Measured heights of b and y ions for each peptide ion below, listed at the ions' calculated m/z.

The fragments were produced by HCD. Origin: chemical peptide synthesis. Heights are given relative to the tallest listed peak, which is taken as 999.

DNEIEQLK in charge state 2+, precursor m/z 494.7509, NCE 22
147.113=148 = y1;
230.077=479 = b2;
260.197=122 = y2;
315.695=9 = y5^2+;
359.120=395 = b3;
380.216=20 = y6^2+;
388.255=147 = y3;
437.237=49 = y7^2+;
472.204=72 = b4;
517.298=999 = y4;
601.246=22 = b5;
630.382=661 = y5;
729.305=17 = b6;
759.425=590 = y6;
842.389=29 = b7;
873.468=3 = y7

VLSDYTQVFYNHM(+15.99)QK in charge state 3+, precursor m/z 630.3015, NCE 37
147.113=186 = y1;
213.160=999 = b2;
275.171=116 = y2;
280.136=23 = y4^2+;
300.192=68 = b3;
337.158=15 = y5^2+;
415.219=17 = b4;
418.690=33 = y6^2+;
422.207=558 = y3;
492.224=164 = y7^2+;
541.758=75 = y8^2+;
559.266=508 = y4;
605.787=42 = y9^2+;
673.309=410 = y5;
737.843=43 = y11^2+;
807.388=59 = b7;
836.372=536 = y6;
838.872=40 = y13^2+;
983.440=856 = y7;
1082.509=433 = y8;
1210.567=95 = y9;
1311.615=93 = y10

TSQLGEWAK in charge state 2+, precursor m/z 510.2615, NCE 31
147.113=293 = y1;
189.087=323 = b2;
218.150=175 = y2;
317.146=149 = b3;
352.192=30 = y6^2+;
404.229=217 = y3;
416.222=101 = y7^2+;
430.230=38 = b4;
459.738=44 = y8^2+;
487.251=33 = b5;
533.272=87 = y4;
590.293=999 = y5;
703.377=769 = y6;
831.436=346 = y7;
918.468=156 = y8

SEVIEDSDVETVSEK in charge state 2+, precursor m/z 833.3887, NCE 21
147.113=44 = y1;
217.082=454 = b2;
276.155=49 = y2;
316.150=959 = b3;
363.187=479 = y3;
429.234=447 = b4;
462.256=83 = y4;
558.277=200 = b5;
563.304=146 = y5;
619.275=12 = y11^2+;
673.304=114 = b6;
675.817=207 = y12^2+;
692.346=228 = y6;
725.351=358 = y13^2+;
760.336=55 = b7;
789.873=22 = y14^2+;
791.415=92 = y7;
875.363=60 = b8;
906.441=176 = y8;
974.431=100 = b9;
993.474=242 = y9;
1103.474=76 = b10;
1108.500=584 = y10;
1204.522=40 = b11;
1237.543=999 = y11;
1303.590=74 = b12;
1350.627=573 = y12;
1390.622=14 = b13;
1449.696=99 = y13

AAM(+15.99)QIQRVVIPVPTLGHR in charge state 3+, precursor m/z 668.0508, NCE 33
143.081=53 = b2;
175.119=234 = y1;
290.117=66 = b3;
340.696=260 = y6^2+;
369.199=82 = y3;
408.213=507 = b7^2+;
438.756=50 = y8^2+;
457.747=260 = b8^2+;
482.283=50 = y4;
507.282=163 = b9^2+;
583.331=80 = y5;
680.384=892 = y6;
779.452=94 = y7;
815.419=82 = b7;
876.505=999 = y8;
914.488=183 = b8;
989.589=122 = y9;
1013.556=311 = b9;
1088.657=41 = y10;
1126.640=232 = b10;
1322.761=43 = b12

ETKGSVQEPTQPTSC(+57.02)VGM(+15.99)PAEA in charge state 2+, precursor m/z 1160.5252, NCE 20
219.098=29 = y2;
359.193=14 = b3;
387.187=999 = y4;
416.214=14 = b4;
503.246=23 = b5;
534.223=55 = y5;
591.244=119 = y6;
602.314=74 = b6;
690.313=56 = y7;
730.373=103 = b7;
850.343=49 = y8;
859.416=450 = b8;
893.917=9 = b17^2+;
937.375=58 = y9;
956.468=15 = b9;
967.435=174 = b18^2+;
1015.962=16 = b19^2+;
1038.423=12 = y10;
1045.480=18 = y20^2+;
1051.480=141 = b20^2+;
1057.516=62 = b10;
1116.001=321 = b21^2+;
1135.476=618 = y11;
1185.575=492 = b11;
1263.534=47 = y12;
1282.627=8 = b12;
1364.582=6 = y13;
1383.675=37 = b13;
1461.635=278 = y14;
1470.707=21 = b14;
1590.677=48 = y15;
1630.738=20 = b15;
1718.736=31 = y16;
1729.806=71 = b16;
1786.828=18 = b17;
1817.804=5 = y17;
1933.863=141 = b18;
1961.858=7 = y19

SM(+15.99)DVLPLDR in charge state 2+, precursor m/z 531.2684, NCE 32
175.119=233 = y1;
235.075=355 = b2;
250.645=12 = y4^2+;
290.146=32 = y2;
307.187=6 = y5^2+;
350.102=480 = b3;
403.230=26 = y3;
449.170=176 = b4;
487.752=13 = y8^2+;
500.283=999 = y4;
562.254=20 = b5;
613.367=592 = y5;
659.307=1 = b6;
712.435=243 = y6;
827.462=701 = y7;
974.498=3 = y8

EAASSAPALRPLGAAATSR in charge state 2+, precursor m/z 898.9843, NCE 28
175.119=533 = y1;
201.087=163 = b2;
272.124=134 = b3;
517.225=162 = b6;
633.331=130 = y7;
640.875=239 = y13^2+;
676.394=264 = y14^2+;
719.910=165 = y15^2+;
798.944=111 = y17^2+;
834.463=999 = y18^2+;
843.468=816 = y9;
954.500=311 = b10;
1363.733=92 = b15;
1622.850=177 = b18

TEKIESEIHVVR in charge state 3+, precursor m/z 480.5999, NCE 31
175.119=228 = y1;
231.098=352 = b2;
255.661=852 = y4^2+;
274.187=276 = y2;
312.203=415 = y5^2+;
359.193=69 = b3;
373.256=753 = y3;
376.724=36 = y6^2+;
409.201=24 = b7^2+;
420.240=345 = y7^2+;
465.743=9 = b8^2+;
472.277=154 = b4;
484.762=483 = y8^2+;
510.315=950 = y4;
534.272=107 = b9^2+;
541.304=663 = y9^2+;
583.806=22 = b10^2+;
601.319=63 = b5;
605.351=999 = y10^2+;
623.399=248 = y5;
669.872=47 = y11^2+;
688.351=36 = b6;
752.441=104 = y6;
817.394=151 = b7;
839.473=407 = y7;
930.478=59 = b8;
968.516=382 = y8;
1081.600=133 = y9

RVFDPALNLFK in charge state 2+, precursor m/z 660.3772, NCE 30
147.113=393 = y1;
294.181=393 = y2;
400.227=199 = b7^2+;
407.265=57 = y3;
457.248=129 = b8^2+;
513.790=102 = b9^2+;
518.272=999 = b4;
521.308=62 = y4;
587.324=39 = b10^2+;
686.362=289 = b6;
799.446=306 = b7;
802.482=482 = y7;
913.489=546 = b8;
1026.573=290 = b9;
1173.641=132 = b10

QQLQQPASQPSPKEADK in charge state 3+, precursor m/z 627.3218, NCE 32
147.113=101 = y1;
257.124=280 = b2;
262.140=43 = y2;
333.177=74 = y3;
344.187=34 = y6^2+;
370.208=228 = b3;
387.703=13 = y7^2+;
436.230=205 = y8^2+;
462.219=63 = y4;
498.267=105 = b4;
500.259=10 = y9^2+;
543.775=100 = y10^2+;
579.293=75 = y11^2+;
590.314=30 = y5;
626.326=193 = b5;
627.820=999 = y12^2+;
687.367=318 = y6;
691.849=62 = y13^2+;
755.878=33 = y14^2+;
774.394=94 = b14^2+;
774.399=94 = y7;
794.416=24 = b7;
812.420=73 = y15^2+;
867.426=13 = b16^2+;
871.452=995 = y8;
881.448=15 = b8;
999.511=13 = y9;
1086.543=172 = y10;
1157.580=54 = y11;
1254.632=154 = y12;
1382.691=12 = y13

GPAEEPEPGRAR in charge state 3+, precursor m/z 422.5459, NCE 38
155.081=480 = b2;
175.119=252 = y1;
226.119=112 = b3;
246.156=87 = y2;
278.669=918 = y5^2+;
391.717=999 = y7^2+;
456.238=228 = y8^2+;
520.760=219 = y9^2+;
556.278=485 = y10^2+;
782.427=127 = y7

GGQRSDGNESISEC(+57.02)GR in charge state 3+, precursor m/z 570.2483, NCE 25
232.140=23 = y2;
261.110=3 = y4^2+;
304.626=62 = y5^2+;
361.169=65 = y6^2+;
386.670=33 = b8^2+;
392.171=101 = y3;
399.210=7 = b4;
404.685=25 = y7^2+;
451.192=169 = b9^2+;
469.206=14 = y8^2+;
494.708=184 = b10^2+;
521.214=163 = y4;
551.250=41 = b11^2+;
594.766=40 = b12^2+;
601.269=28 = b6;
608.246=999 = y5;
658.290=29 = b7;
659.287=19 = b13^2+;
721.330=233 = y6;
733.818=4 = y13^2+;
772.333=84 = b8;
808.362=222 = y7;
901.376=89 = b9;
937.404=32 = y8;
988.408=163 = b10;
1101.492=32 = b11